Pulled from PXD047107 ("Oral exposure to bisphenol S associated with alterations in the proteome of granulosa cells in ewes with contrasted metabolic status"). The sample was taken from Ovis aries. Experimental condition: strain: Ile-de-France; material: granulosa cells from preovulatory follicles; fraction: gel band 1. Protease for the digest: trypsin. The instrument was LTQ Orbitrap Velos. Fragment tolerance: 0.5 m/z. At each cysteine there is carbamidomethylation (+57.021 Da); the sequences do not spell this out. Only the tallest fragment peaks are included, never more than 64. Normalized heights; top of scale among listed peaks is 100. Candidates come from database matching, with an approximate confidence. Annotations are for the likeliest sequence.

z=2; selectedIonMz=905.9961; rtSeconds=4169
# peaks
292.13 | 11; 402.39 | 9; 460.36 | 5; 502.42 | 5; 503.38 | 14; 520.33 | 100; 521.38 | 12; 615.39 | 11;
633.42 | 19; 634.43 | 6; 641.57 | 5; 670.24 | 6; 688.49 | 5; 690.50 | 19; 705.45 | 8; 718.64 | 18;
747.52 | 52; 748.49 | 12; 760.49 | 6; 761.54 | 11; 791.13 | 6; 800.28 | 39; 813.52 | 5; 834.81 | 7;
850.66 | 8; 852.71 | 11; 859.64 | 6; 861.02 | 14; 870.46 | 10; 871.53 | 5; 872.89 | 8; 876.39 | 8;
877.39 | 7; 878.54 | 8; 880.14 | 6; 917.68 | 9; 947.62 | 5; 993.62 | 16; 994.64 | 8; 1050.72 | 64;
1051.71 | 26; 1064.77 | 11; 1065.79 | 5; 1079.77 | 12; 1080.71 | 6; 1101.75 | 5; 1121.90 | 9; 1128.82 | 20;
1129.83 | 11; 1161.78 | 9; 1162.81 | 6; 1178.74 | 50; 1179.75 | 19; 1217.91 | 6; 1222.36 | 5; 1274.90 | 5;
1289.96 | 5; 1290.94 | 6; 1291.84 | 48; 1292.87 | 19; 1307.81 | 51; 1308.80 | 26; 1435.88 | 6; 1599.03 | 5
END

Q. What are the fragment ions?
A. 520.33 [y4], 1050.72 [y10], 747.52 [y7], 1307.81 [y12], 1178.74 [y11], 1291.84 [b12], 800.28 [y14 2+], 1051.71 [y10 isotope], 1308.80 [y12 isotope], 1179.75 [y11 isotope], 633.42 [y5 or b5], 1292.87 [b12 isotope], 690.50 [y6], 718.64 [y13 2+], 993.62 [y9], 503.38 [y4-NH3], 748.49 [y7 isotope], 521.38 [y4 isotope], 761.54 [b6], 1064.77 [b9], 615.39 [b5-H2O or y5-H2O], 1161.78 [b11-NH3 or y11-NH3], 917.68 [b8], 994.64 [y9 isotope], 1435.88 [y13], 791.13 [y14-H2O 2+], 1065.79 [b9 isotope], 502.42 [y4-H2O], 1274.90 [b12-NH3], 1599.03 [y14]

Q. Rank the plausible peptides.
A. LVYKEQGVFGGIPTFR (confident)

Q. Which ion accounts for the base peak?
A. mz=520.33; ion=y4; description=the last 4 residues (PTFR), charge 1+